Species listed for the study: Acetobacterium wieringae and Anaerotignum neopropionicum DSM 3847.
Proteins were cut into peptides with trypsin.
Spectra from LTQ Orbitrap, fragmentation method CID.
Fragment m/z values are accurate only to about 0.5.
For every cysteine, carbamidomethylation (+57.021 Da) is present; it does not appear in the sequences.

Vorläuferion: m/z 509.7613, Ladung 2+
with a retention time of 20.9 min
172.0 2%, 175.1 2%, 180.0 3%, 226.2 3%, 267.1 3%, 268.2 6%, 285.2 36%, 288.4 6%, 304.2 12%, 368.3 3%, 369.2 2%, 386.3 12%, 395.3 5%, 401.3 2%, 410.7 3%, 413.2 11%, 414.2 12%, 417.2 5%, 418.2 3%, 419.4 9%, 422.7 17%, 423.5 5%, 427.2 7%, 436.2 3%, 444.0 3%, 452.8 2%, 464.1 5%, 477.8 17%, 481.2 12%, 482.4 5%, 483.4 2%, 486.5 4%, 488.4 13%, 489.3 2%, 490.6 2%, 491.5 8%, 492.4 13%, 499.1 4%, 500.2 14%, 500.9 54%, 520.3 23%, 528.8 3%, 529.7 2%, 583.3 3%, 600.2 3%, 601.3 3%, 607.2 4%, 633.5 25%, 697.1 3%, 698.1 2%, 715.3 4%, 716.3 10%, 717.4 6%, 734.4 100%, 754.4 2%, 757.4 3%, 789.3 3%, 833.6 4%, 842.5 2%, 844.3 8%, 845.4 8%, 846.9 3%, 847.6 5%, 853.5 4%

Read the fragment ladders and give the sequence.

Precursor neutral mass is 1017.508 Da (m/z 509.7613, charge state 2+).

From the C-terminus, the y series, with water plus one proton (19.018) as its origin:
y1 175.1: +156.1 = R
y2 304.2: +129.1 = E
y3 419.4: +115.2 = D
y4 520.3: +100.9 = T
y5 633.5: +113.2 = L/I
y6 734.4: +100.9 = T
y7 847.6: +113.2 = L/I
Final y -> MH+: 170.9 = a gap that could be G + N

For the b series, read from the N-terminus and start from a proton (1.007):
b? 285.2: +284.2 = a gap that could be F + H, or H + M(+15.99), or K/Q + R
b? 386.3: +101.1 = T
b? 715.3: +329.0 = a gap, not read here
b? 844.3: +129.0 = E
Last b ion to whole peptide (MH+, less water): 156.2 = R

So far the sequence reads [170.9]LTLTDER, with masses in place of the unread parts. L stands for leucine or isoleucine, which have the same mass.

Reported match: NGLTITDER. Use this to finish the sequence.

- NG: calculated 171.064, observed 170.9
Its calculated mass is 1017.509 Da, and the precursor gives 1017.508.

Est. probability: 99%
Assigned peaks:
ion	m/z
y1	175.1
y2	304.2
y3	419.4
y4	520.3
y5	633.5
y6	734.4
y7	847.6
b3	285.2
b4	386.3
b7	715.3
b8	844.3
y3-H2O	401.3
y6-H2O	716.3
b3-H2O	267.1
b3-NH3	268.2
b4-H2O	368.3
b5-H2O	481.2
b6-NH3	583.3
p-H2O^2	500.9